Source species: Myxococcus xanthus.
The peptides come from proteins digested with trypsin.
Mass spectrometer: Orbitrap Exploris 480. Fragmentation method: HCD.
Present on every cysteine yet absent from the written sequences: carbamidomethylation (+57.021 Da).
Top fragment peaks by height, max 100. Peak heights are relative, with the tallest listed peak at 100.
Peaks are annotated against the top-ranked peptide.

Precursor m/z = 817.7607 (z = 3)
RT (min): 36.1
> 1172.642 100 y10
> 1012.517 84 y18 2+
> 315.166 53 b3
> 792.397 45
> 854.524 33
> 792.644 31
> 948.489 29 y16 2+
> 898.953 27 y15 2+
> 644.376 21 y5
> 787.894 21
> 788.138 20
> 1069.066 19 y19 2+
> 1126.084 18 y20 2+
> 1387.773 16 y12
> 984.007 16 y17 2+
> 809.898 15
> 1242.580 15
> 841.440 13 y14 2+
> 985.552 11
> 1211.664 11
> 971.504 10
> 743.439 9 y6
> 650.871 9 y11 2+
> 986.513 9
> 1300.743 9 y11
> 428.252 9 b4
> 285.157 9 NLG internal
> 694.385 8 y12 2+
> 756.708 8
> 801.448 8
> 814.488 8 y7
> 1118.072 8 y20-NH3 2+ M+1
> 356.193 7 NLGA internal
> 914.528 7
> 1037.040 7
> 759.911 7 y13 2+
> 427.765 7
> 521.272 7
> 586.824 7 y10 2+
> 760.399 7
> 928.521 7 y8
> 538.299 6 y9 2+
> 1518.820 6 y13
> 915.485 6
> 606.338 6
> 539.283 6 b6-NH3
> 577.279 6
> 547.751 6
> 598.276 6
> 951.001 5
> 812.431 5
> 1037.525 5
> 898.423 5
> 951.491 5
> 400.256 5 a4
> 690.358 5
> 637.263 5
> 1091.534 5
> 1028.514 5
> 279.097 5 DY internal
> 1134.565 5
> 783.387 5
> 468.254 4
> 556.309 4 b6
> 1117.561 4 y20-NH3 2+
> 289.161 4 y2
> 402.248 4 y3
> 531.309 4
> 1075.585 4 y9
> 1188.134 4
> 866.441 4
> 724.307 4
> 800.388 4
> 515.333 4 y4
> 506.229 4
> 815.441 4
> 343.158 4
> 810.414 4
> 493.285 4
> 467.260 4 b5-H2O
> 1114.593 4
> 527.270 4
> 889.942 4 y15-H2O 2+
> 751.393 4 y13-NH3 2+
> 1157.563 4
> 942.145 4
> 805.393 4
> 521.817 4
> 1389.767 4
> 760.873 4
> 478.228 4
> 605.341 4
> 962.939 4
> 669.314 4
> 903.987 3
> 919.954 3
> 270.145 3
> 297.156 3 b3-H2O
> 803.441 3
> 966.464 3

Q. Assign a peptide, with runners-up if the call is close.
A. SLNLGAVDYMSKPFNAVELLNR
Confidence in the match: firm
Runners-up: n/a

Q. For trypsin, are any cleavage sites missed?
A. It has none.

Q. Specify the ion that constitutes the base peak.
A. Ion: y10. m/z: 1172.642. Corresponds to the last 10 residues (PFNAVELLNR), charge 1+.

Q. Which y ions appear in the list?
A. y2, y3, y4, y5, y6, y7, y8, y9, y10, y11, y12, y13, y14, y15, y16, y17, y18, y19 and y20.

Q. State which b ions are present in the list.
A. b3, b4 and b6.